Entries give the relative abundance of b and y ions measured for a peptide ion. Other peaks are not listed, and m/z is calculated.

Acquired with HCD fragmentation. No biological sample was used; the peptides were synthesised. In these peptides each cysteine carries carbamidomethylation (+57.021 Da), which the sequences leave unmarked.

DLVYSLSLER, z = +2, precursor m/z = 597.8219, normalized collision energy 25
175.119 26 y_1
229.118 621 b_2
304.162 16 y_2
328.187 408 b_3
417.246 33 y_3
434.232 43 y_7^2
483.766 87 y_8^2
491.250 59 b_4
504.278 232 y_4
578.282 38 b_5
617.362 227 y_5
691.366 23 b_6
704.394 502 y_6
867.457 999 y_7
966.525 304 y_8
1020.525 6 b_9

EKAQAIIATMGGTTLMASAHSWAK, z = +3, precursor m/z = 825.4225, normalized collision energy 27
147.113 465 y_1
218.150 81 y_2
258.145 101 b_2
329.182 170 b_3
491.261 170 y_4
494.737 130 y_9^2
528.278 152 b_5
551.279 87 y_10^2
601.803 277 y_11^2
628.320 162 y_5
641.362 116 b_6
687.358 282 b_14^2
699.357 271 y_6
709.348 141 y_14^2
754.446 124 b_7
774.869 290 y_15^2
786.389 700 y_7
857.426 980 y_8
860.911 443 y_17^2
917.453 658 y_18^2
926.531 117 b_9
973.995 295 y_19^2
988.467 999 y_9
1009.514 487 y_20^2
1073.543 299 y_21^2
1101.551 483 y_10
1109.061 405 y_22^2
1417.689 114 y_14

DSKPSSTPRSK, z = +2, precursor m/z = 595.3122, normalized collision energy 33
147.113 23 y_1
430.235 86 y_8^2
487.299 25 y_4
494.283 56 y_9^2
537.799 52 y_10^2
588.346 21 y_5
675.378 24 y_6
762.410 95 y_7
859.463 999 y_8

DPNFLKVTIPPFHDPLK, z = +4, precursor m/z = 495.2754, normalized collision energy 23
147.113 47 y_1
213.087 52 b_2
305.171 15 y_5^2
317.508 94 y_8^3
327.130 26 b_3
355.203 10 y_9^3
357.250 224 y_3
358.192 21 b_6^2
407.727 28 b_7^2
421.908 40 y_11^3
427.232 45 y_7^2
458.250 69 b_8^2
464.606 83 y_12^3
472.277 31 y_4
474.198 66 b_4
475.758 999 y_8^2
502.301 104 y_13^3
502.942 46 b_13^3
514.792 53 b_9^2
532.300 139 y_9^2
541.284 100 b_14^3
551.324 107 y_14^3
582.824 118 y_10^2
587.282 86 b_5
589.338 392 y_15^3
609.336 45 y_5
611.330 34 b_16^3
621.689 98 y_16^3
632.358 93 y_11^2
715.377 57 b_6
752.948 11 y_13^2
756.404 9 y_6
814.446 12 b_7
853.457 69 y_7
915.493 55 b_8
916.491 12 b_16^2
950.509 51 y_8
1028.578 34 b_9

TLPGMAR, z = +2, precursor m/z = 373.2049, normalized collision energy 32
175.119 223 y_1
215.139 95 b_2
246.156 35 y_2
266.139 559 y_5^2
377.197 103 y_3
434.218 588 y_4
531.271 999 y_5

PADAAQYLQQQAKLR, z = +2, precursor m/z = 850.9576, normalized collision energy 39
169.097 221 b_2
175.119 210 y_1
284.124 999 b_3
288.203 74 y_2
355.161 400 b_4
416.298 83 y_3
426.198 165 b_5
436.259 12 y_7^2
487.335 102 y_4
554.257 72 b_6
615.394 84 y_5
709.399 27 y_12^2
717.320 36 b_7
743.452 148 y_6
871.511 263 y_7
984.595 324 y_8
1147.658 341 y_9
1275.717 241 y_10
1346.754 155 y_11
1417.791 63 y_12
1532.818 45 y_13
1603.855 25 y_14

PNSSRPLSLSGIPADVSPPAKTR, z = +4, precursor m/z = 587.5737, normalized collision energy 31
175.119 75 y_1
212.103 143 b_2
286.679 99 y_5^2
299.135 22 b_3
335.206 999 y_6^2
378.722 258 y_7^2
380.212 259 y_11^3
420.222 58 b_8^2
428.256 68 y_8^2
475.299 39 y_4
476.764 63 b_9^2
485.769 82 y_9^2
520.280 54 b_10^2
521.288 49 y_10^2
542.268 52 b_5
548.791 496 b_11^2
569.814 910 y_11^2
570.325 509 y_17^3
572.352 461 y_5
605.333 427 b_12^2
626.356 31 y_12^2
653.859 53 b_13^2
654.867 32 y_13^2
669.404 919 y_6
689.378 74 b_14^2
698.383 44 y_14^2
712.731 61 y_21^3
746.891 343 b_15^2
750.745 71 y_22^3
752.405 48 b_7
756.436 446 y_7
796.426 47 b_16^2
839.437 54 b_8
855.505 69 y_8
952.521 49 b_9
970.532 97 y_9
1041.569 34 y_10
1096.575 203 b_11
1138.621 83 y_11
1209.659 229 b_12

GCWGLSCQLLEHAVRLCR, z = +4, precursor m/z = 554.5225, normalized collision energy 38
175.119 700 y_1
218.059 539 b_2
335.150 36 y_2
387.724 47 y_6^2
404.139 40 b_3
448.234 180 y_3
456.253 608 y_7^2
520.775 408 y_8^2
577.317 999 y_9^2
633.859 757 y_10^2
697.888 686 y_11^2
777.903 383 y_12^2
821.419 886 y_13^2
877.961 73 y_14^2
906.472 348 y_15^2

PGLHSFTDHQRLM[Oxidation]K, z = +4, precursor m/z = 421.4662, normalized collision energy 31
147.113 260 y_1
155.081 330 b_2
203.116 971 b_4^2
246.632 254 b_5^2
268.166 107 b_3
276.822 50 y_6^3
294.148 110 y_2
320.166 98 b_6^2
331.491 103 b_9^3
346.200 48 y_5^2
397.869 45 y_9^3
405.224 509 b_4
407.232 72 y_3
414.729 999 y_6^2
426.211 201 b_11^3
426.880 70 y_10^3
428.203 299 b_8^2
463.906 96 b_12^3
472.243 201 y_7^2
472.566 572 y_11^3
492.257 298 b_5
510.261 53 y_12^3
512.917 235 b_13^3
522.766 808 y_8^2
529.268 729 y_13^3
563.333 131 y_4
596.301 370 y_9^2
638.813 53 b_11^2
639.325 64 b_6
639.817 671 y_10^2
691.392 296 y_5
708.346 135 y_11^2
828.451 54 y_6
855.400 80 b_8
943.478 59 y_7

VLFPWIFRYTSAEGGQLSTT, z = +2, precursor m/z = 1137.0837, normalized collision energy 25
213.160 325 b_2
221.113 51 y_2
360.228 201 b_3
421.229 96 y_4
549.288 37 y_5
643.360 42 b_5
663.331 195 y_7
756.444 171 b_6
792.373 297 y_8
805.922 69 b_13^2
863.411 235 y_9
903.513 64 b_7
926.973 619 b_16^2
950.443 160 y_10
957.473 999 y_17^2
983.515 670 b_17^2
1027.031 198 b_18^2
1031.007 460 y_18^2
1051.490 45 y_11
1059.614 222 b_8
1222.677 158 b_9
1323.725 321 b_10
1370.655 62 y_13
1410.757 217 b_11
1481.794 206 b_12
1517.723 178 y_14
1610.837 257 b_13
1667.858 52 b_14
1852.938 54 b_16

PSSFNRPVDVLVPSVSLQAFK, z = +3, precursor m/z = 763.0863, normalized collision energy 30
147.113 30 y_1
185.092 56 b_2
294.181 30 y_2
365.218 27 y_3
488.777 525 y_9^2
493.277 25 y_4
500.746 177 b_9^2
538.311 29 y_10^2
550.280 461 b_10^2
606.361 17 y_5
606.822 260 b_11^2
656.356 68 b_12^2
689.337 30 b_6
693.393 103 y_6
792.461 66 y_7
879.493 123 y_8
976.546 999 y_9
1000.485 95 b_9
1075.615 75 y_10
1099.553 194 b_10
1212.637 254 b_11
1311.706 167 b_12

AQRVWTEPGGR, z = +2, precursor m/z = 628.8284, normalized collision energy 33
175.119 161 y_1
200.103 121 b_2
232.140 9 y_2
289.162 14 y_3
356.204 161 b_3
386.215 999 y_4
455.272 43 b_4
515.257 55 y_5
529.281 52 y_9^2
593.310 27 y_10^2
616.305 143 y_6
641.352 56 b_5
742.399 57 b_6
802.384 326 y_7
871.442 739 b_7
901.453 249 y_8
1025.516 32 b_9
1082.538 76 b_10